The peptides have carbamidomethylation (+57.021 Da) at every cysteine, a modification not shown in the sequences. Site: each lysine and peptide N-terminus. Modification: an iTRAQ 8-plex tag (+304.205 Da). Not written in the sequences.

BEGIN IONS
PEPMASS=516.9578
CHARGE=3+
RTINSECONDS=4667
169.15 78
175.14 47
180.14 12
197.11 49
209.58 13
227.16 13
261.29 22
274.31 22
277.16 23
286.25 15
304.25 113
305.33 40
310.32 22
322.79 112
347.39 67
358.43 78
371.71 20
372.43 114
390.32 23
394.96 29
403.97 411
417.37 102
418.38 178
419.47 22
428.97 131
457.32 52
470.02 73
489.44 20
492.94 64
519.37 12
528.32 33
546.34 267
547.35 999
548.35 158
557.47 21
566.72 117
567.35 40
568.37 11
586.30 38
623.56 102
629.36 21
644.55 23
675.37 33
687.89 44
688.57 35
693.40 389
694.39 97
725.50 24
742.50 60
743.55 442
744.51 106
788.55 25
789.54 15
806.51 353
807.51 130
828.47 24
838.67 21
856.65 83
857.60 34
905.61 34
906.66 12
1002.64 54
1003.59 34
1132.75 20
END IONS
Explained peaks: {"175.14": "y1", "304.25": "y2", "417.37": "y3", "546.34": "y4", "693.40": "y5", "347.39": "y5^2", "806.51": "y6", "403.97": "y6^2", "905.61": "y7", "1002.64": "y8", "418.38": "b1", "547.35": "b2", "644.55": "b3", "322.79": "b3^2", "743.55": "b4", "372.43": "b4^2", "856.65": "b5", "428.97": "b5^2", "1132.75": "b7", "623.56": "b8^2", "687.89": "b9^2", "528.32": "y4-H2O", "675.37": "y5-H2O", "725.50": "b4-H2O", "838.67": "b5-H2O", "390.32": "a1", "566.72": "y9^2 or b7^2", "419.47": "b1 isotope", "548.35": "b2 isotope", "694.39": "y5 isotope", "744.51": "b4 isotope", "807.51": "y6 isotope", "857.60": "b5 isotope", "906.66": "y7 isotope"}
Shortlist: {"LEPVIM(ox)ELER": 0.99}
PTMs: oxidation on M6 | Monoisotopic mass: 1547.8536 Da | Matched intensity: 83% | Bond coverage: 9 of 9

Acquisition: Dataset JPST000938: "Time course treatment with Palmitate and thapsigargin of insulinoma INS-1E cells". Species of origin: Rattus rattus. Recorded for this sample: material: INS-1E insulinoma cells; strain: INS-1E. Proteolysis: trypsin. The instrument in this experiment was LTQ Orbitrap Velos; ions were fragmented by CID. MS2 resolution: low (0.5 m/z tolerance).